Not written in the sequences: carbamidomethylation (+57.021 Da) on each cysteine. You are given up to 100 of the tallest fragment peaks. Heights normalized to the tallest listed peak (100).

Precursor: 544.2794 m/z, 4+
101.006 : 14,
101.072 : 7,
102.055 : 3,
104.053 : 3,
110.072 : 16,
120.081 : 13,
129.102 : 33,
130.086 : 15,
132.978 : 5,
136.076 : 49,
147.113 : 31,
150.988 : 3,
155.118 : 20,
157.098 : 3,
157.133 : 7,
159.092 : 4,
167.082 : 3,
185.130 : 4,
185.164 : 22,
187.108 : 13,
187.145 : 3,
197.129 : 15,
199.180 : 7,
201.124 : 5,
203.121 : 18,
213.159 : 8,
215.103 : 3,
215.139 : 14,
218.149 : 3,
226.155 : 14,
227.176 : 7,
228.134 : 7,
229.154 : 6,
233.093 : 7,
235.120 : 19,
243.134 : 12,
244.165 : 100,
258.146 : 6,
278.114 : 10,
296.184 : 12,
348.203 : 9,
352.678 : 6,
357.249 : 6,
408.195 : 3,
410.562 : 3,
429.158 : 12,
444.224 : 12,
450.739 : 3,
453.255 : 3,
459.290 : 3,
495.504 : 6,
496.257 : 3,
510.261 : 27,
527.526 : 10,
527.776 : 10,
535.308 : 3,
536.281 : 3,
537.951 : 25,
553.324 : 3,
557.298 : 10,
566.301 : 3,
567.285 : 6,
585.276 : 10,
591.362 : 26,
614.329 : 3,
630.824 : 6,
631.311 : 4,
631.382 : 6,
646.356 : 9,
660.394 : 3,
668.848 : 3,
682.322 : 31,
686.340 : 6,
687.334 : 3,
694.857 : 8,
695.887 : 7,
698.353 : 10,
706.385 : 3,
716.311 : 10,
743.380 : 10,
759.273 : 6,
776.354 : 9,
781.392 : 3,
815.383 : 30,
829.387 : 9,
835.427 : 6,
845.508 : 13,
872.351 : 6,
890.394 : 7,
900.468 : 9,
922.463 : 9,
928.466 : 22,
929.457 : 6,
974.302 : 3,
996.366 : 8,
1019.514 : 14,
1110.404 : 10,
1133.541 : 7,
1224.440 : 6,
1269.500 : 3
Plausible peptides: {"VMDRQGQIINPSEDPHLPK": "99%"}
PTMs: none | Molecular formula: C93H152N28O30S | Theoretical neutral mass: 2173.0950 Da | Precursor mass error: -3.0 ppm | Protein match: 2-oxoisovalerate dehydrogenase subunit alpha, mitochondrial (BCKDHA, P12694) | Residues: 81-99 | Species: Homo sapiens | Precursor neutral mass: 2173.088 Da | Order not shown by the fragments: V1-Q7, P15-H16
Peak annotations:
ion	m/z
y1	147.113
y2	244.165
y3	357.249
y5	591.362
y5++	296.184
y6	706.385
y7	835.427
y8	922.463
y9	1019.514
y9++	510.261
y10++	567.285
b7	815.383
b7++	408.195
b8	928.466
y1-H2O	129.102
y1-NH3	130.086
y2-H2O	226.155
a2	203.121
a8	900.468
PHL internal	348.203
PSED internal	429.158
imm(Q)	101.072
imm(E)	102.055
imm(M)	104.053
imm(H)	110.072

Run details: The sample comes from Homo sapiens. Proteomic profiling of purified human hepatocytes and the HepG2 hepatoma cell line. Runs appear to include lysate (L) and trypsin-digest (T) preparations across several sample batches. The sample: method: Q Exactive, LC-MS/MS. Proteolysis was carried out with trypsin. The data were collected using HCD fragmentation.